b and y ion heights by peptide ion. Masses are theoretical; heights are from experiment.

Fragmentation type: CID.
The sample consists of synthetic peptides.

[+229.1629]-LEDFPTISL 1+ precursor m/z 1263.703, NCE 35
472.297	9	b2
530.318	2	y5
587.324	100	b3
677.387	4	y6
734.392	62	b4
831.445	6	b5
932.493	28	b6
1045.577	69	b7
1132.609	36	b8

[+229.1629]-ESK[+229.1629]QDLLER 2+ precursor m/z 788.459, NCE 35
304.162	2	y2
359.213	4	b1
417.246	2	y3
446.245	1	b2
466.284	1	b4 2+
523.798	30	b5 2+
530.330	89	y4
565.840	2	y7 2+
580.340	9	b6 2+
609.356	27	y8 2+
636.882	11	b7 2+
645.357	5	y5
701.403	28	b8 2+
773.415	6	y6
803.503	5	b3
931.561	6	b4
1046.588	100	b5
1130.673	1	y7
1159.672	4	b6
1217.705	7	y8
1272.756	4	b7
1401.799	25	b8

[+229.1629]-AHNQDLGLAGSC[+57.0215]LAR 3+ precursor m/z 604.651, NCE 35
246.156	2	y2
301.207	1	b1
303.655	1	y5 2+
340.688	7	b4 2+
359.240	4	y3
367.684	2	y7 2+
398.201	37	b5 2+
424.226	3	y8 2+
438.266	7	b2
452.737	1	y9 2+
454.743	24	b6 2+
483.254	99	b7 2+
509.279	2	y10 2+
519.271	6	y4
539.796	85	b8 2+
552.309	5	b3
566.793	9	y11 2+
575.314	100	b9 2+
630.822	2	y12 2+
647.341	6	b11 2+
663.324	71	y6
680.368	3	b4
687.843	2	y13 2+
727.356	3	b12 2+
734.361	55	y7
756.373	1	y14 2+
783.898	6	b13 2+
795.395	3	b5
819.417	4	b14 2+
847.445	8	y8
904.467	28	y9
908.479	2	b6
965.500	3	b7
1017.551	4	y10
1132.578	2	y11

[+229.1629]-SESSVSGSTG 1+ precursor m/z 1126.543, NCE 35
408.173	2	y5
446.245	23	b2
533.277	19	b3
620.309	57	b4
719.377	100	b5
806.409	63	b6
863.431	52	b7
950.463	97	b8
1051.510	54	b9

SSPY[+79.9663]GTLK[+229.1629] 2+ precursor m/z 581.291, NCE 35
376.276	5	y1
489.360	4	y2
494.259	100	y6 2+
515.154	2	b4
537.775	1	y7 2+
572.175	26	b5
647.429	2	y4
673.223	1	b6
786.307	2	b7
987.511	2	y6

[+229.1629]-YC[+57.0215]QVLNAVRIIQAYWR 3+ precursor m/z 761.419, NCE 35
361.198	3	y2
393.234	10	b1
524.262	8	y3
553.264	13	b2
595.299	15	y4
602.851	6	y9 2+
638.370	10	y10 2+
667.366	27	b9 2+
681.323	34	b3
695.391	10	y11 2+
723.357	35	y5
751.933	8	y12 2+
780.391	56	b4
801.467	13	y13 2+
836.441	34	y6
844.479	73	b12 2+
865.497	23	y14 2+
879.998	100	b13 2+
893.475	19	b5
945.512	53	y15 2+
949.525	39	y7
961.530	79	b14 2+
1007.518	15	b6
1054.569	24	b15 2+
1078.555	13	b7
1105.626	2	y8
1177.624	8	b8

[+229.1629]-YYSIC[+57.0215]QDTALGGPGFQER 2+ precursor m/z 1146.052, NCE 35
393.234	25	b1
556.297	38	b2
579.289	12	y4
643.329	56	b3
733.363	25	y6
756.413	38	b4
790.384	31	y7
847.406	88	y8
916.444	31	b5
960.490	38	y9
1031.527	31	y10
1044.502	19	b6
1132.575	100	y11
1159.529	94	b7
1247.601	25	y12
1260.577	25	b8
1331.614	44	b9
1375.660	19	y13
1444.698	44	b10
1501.719	25	b11
1535.691	56	y14
1558.741	19	b12
1648.775	19	y15
1735.807	31	y16
1898.870	25	y17

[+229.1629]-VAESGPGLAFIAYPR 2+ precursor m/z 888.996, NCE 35
272.172	6	y2
329.239	41	b1
400.276	36	b2
435.235	9	y3
506.272	41	y4
529.318	69	b3
616.350	34	b4
619.356	15	y5
673.372	36	b5
766.425	18	y6
770.425	2	b6
827.446	26	b7
837.462	25	y7
940.530	26	b8
950.546	9	y8
1007.567	6	y9
1011.567	36	b9
1104.620	64	y10
1158.636	32	b10
1161.641	62	y11
1248.674	100	y12
1271.720	22	b11
1342.757	24	b12
1377.716	38	y13
1448.753	92	y14
1505.820	17	b13
1602.873	4	b14